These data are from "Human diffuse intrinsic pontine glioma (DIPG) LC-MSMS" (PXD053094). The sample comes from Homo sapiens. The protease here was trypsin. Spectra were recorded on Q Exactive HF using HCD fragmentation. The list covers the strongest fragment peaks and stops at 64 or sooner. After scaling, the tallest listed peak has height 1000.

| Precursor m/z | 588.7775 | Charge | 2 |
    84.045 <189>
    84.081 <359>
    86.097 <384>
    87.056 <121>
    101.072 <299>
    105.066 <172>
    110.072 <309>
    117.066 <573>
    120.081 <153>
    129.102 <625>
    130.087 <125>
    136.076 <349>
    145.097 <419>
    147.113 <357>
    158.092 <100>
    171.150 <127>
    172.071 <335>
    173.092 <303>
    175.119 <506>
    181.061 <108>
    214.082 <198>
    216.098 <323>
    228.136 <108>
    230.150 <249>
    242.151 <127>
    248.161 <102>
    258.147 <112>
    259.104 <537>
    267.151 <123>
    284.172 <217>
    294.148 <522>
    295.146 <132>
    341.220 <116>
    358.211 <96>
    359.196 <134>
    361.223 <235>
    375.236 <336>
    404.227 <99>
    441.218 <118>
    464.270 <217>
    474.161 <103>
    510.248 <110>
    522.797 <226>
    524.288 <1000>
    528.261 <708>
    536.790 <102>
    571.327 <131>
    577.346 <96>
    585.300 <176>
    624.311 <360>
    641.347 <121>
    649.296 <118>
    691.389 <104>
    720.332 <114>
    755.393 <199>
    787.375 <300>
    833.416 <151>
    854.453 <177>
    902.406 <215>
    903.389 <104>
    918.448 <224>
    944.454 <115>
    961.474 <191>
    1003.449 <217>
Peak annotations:
mz,ion
84.081,Imm-K-NH3
86.097,Imm-L/I
87.056,Imm-N
110.072,Imm-H
117.066,a1+
129.102,y1-H2O+
130.087,y1-NH3+
136.076,Imm-Y
147.113,y1+
259.104,b2+
284.172,y2+
510.248,y4-H2O+
528.261,y4+
577.346,y5-CH4SO+
624.311,y5-NH3+
641.347,y5+
649.296,b5+
691.389,y6-CH4SO+
755.393,y6+
854.453,y7-CH4SO+
918.448,y7+
Leading candidate: [+57.0215]-SNYNLPM[+15.9949]HK
Certainty: more likely than not, 65%
Neutral mass: 1175.540 Da